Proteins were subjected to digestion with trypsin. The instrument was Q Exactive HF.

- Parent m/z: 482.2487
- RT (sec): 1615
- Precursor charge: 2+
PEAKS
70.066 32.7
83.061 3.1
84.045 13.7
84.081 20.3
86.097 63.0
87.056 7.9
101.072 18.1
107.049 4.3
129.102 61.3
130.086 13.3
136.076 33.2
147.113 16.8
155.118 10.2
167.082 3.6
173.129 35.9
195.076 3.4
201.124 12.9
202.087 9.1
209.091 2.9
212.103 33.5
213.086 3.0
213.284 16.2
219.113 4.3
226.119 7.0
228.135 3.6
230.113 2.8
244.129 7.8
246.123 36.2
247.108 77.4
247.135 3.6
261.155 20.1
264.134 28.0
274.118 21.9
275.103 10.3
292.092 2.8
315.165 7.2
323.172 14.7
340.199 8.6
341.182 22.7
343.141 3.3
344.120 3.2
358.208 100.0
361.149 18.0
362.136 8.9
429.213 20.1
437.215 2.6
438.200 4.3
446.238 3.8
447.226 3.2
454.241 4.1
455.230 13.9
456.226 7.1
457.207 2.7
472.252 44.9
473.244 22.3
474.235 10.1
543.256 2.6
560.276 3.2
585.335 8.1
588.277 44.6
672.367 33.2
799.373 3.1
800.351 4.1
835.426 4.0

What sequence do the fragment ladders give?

A precursor at m/z 482.2487 with charge 2+ means a neutral mass of 962.483 Da.

y ladder, read from the C-terminal end, beginning with water plus a proton (19.018):
y1 147.113: +128.095 = K
y2 261.155: +114.042 = N
y3 358.208: +97.053 = P
y4 472.252: +114.044 = N
y5 585.335: +113.083 = L/I
y6 672.367: +87.032 = S
y7 835.426: +163.059 = Y
Gap between the last y ion and the whole peptide (MH+): 128.06 = Q

We match the spectrum to QYSINPNK, calculated mass 962.482 Da. The mass differences alone cannot distinguish L from I.

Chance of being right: 0.99
Fragment annotation:
y3 358.208
L/I immonium 86.097
y1-H2O 129.102
y4 472.252
b5-H2O 588.277
int SI-CO 173.129
int NP 212.103
y6 672.367
Y immonium 136.076
P immonium 70.066
a2 264.134
y3-NH3 341.182
p-H2O 2+ 473.244
b2-H2O 274.118
K-NH3 immonium 84.081
y2 261.155
a1 101.072
b3-H2O 361.149
y1 147.113
Q-NH3 immonium 84.045
y1-NH3 130.086
int SI 201.124
b2-NH3 275.103
b4-H2O 474.235
b3-NH3 362.136
y3-H2O 340.199
y5 585.335
N immonium 87.056
y2-NH3 244.129
int SIN 315.165
y4-H2O 454.241
b7-NH3 800.351
y7 835.426
int IN 228.135
b7-H2O 799.373